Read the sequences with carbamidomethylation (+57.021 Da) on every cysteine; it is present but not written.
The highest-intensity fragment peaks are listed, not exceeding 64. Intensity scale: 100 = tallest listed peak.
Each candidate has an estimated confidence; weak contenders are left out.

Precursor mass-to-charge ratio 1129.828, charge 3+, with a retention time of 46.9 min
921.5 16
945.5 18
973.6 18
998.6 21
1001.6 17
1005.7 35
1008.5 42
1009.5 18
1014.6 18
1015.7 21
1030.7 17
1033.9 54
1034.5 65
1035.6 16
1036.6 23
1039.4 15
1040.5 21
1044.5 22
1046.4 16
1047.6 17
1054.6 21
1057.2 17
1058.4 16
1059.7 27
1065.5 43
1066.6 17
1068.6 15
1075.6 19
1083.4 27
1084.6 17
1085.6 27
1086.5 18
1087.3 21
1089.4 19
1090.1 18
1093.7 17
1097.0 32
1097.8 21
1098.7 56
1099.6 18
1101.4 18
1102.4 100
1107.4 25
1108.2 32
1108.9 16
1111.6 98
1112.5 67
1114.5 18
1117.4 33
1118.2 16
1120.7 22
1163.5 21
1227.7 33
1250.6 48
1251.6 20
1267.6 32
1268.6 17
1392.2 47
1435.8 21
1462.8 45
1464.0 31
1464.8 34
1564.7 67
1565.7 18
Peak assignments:
| m/z | ion |
|---|---|
| 921.5 | y8 |
| 1008.5 | y9 |
| 1250.6 | y11 |
| 1462.8 | y13 |
| 1005.7 | y17++ |
| 1033.9 | y18++ |
| 1098.7 | y19++ |
| 1227.7 | y21++ |
| 1392.2 | y24++ |
| 1163.5 | y20++ or a11 |
| 1435.8 | b25++ or y25++ |
| 1009.5 | y9 isotope |
| 1251.6 | y11 isotope |
Likeliest peptide: QSDEGSSNQEEEGPRM(+15.99)FPDLESEFQAAISR selected as M+1 - 40%
Measured neutral mass: 3386.462 Da (M+1 peak)

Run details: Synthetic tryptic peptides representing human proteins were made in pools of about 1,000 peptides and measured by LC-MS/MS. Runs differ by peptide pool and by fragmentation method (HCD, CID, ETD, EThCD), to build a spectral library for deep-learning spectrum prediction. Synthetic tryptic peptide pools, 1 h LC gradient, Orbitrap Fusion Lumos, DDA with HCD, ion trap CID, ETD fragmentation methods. Sample conditions: run type: standard; material: synthetic tryptic peptide pool. Note that fragmentation was by CID. Fragment m/z values are accurate only to about 0.5. Origin: chemical peptide synthesis.